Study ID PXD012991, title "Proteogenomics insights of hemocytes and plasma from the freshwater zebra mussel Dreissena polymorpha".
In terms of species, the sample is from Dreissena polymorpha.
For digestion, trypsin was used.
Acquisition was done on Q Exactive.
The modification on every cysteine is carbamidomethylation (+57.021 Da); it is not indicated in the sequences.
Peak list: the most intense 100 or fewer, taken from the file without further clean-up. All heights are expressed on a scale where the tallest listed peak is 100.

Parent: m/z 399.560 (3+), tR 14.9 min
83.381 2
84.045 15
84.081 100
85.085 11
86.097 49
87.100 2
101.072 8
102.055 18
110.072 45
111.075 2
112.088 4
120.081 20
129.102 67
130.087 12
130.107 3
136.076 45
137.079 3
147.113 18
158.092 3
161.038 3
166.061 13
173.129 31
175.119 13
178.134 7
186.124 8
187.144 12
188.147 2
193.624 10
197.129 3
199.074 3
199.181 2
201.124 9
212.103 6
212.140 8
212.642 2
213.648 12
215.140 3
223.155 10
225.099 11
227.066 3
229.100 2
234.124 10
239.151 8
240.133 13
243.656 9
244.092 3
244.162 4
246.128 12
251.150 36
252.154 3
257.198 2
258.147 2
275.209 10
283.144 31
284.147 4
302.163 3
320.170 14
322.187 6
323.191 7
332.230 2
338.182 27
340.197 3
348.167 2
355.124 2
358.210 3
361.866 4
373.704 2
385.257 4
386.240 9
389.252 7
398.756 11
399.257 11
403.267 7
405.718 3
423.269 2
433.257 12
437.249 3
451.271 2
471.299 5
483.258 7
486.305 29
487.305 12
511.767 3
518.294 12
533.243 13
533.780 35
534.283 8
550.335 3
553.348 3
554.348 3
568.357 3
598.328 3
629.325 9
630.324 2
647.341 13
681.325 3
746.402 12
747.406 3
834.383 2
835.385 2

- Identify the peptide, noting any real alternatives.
  LHSIVEDQKK
How sure: confident, 99%

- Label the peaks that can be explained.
  147.11  y_1
275.21  y_2
403.27  y_3
518.29  y_4
647.34  y_5
746.40  y_6
373.70  y_6^2
361.87  y_9^3
251.15  b_2
338.18  b_3
451.27  b_4
550.34  b_5
340.20  b_6^2
129.10  y_1-H2O
130.09  y_1-NH3
257.20  y_2-H2O
385.26  y_3-H2O
386.24  y_3-NH3
193.62  y_3-NH3^2
629.33  y_5-H2O
533.78  y_9-NH3^2
320.17  b_3-H2O
433.26  b_4-H2O
223.16  a_2
423.27  a_4
437.25  int HSIV
84.05  imm E-H2O
84.08  imm K-NH3
86.10  imm L/I
101.07  imm Q
102.06  imm E
110.07  imm H
85.09  imm K-NH3 iso1
87.10  imm L/I iso1
111.08  imm H iso1
130.11  y_1-H2O iso1
252.15  b_2 iso1
534.28  y_9-NH3^2 iso1
630.32  y_5-H2O iso1
747.41  y_6 iso1